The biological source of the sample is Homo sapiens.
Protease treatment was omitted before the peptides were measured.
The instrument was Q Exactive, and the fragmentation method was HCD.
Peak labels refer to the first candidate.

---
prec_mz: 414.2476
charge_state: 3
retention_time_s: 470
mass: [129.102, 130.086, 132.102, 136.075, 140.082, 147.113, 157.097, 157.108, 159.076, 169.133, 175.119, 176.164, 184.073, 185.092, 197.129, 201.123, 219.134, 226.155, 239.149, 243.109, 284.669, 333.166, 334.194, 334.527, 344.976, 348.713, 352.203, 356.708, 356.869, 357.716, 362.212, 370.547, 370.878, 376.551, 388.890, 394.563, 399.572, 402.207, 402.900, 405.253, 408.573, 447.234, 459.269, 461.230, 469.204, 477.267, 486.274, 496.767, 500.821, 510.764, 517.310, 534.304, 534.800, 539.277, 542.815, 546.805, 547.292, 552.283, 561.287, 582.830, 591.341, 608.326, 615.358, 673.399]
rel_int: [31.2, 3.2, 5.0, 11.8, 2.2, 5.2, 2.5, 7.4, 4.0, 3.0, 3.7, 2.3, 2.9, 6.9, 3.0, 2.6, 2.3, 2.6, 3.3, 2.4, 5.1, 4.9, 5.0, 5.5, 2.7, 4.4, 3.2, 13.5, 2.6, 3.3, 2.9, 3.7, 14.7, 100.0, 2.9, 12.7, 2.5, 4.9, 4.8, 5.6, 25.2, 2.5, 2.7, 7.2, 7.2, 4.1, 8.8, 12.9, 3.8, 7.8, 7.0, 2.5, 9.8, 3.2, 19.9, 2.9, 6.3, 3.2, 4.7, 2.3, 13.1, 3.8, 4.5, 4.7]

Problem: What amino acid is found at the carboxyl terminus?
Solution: L/I (leucine or isoleucine).

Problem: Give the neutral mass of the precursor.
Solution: Using (m/z − 1.00728) × 3, the mass is 1239.721 Da.

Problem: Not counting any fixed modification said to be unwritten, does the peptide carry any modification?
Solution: No modification to report.

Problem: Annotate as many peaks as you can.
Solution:
* 408.573 = prec-NH3(3+)
* 542.815 = y10(2+)
* 517.310 = y4
* 284.669 = b5(2+)
* 132.102 = y1
* 673.399 = y6
* 477.267 = b9(2+)
* 608.326 = b6-NH3
* 362.212 = y10(3+)
* 546.805 = b10-NH3(2+)
* 534.304 = y10-NH3(2+)

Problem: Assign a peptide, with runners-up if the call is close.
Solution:
- RPASRGVTQRL: 99%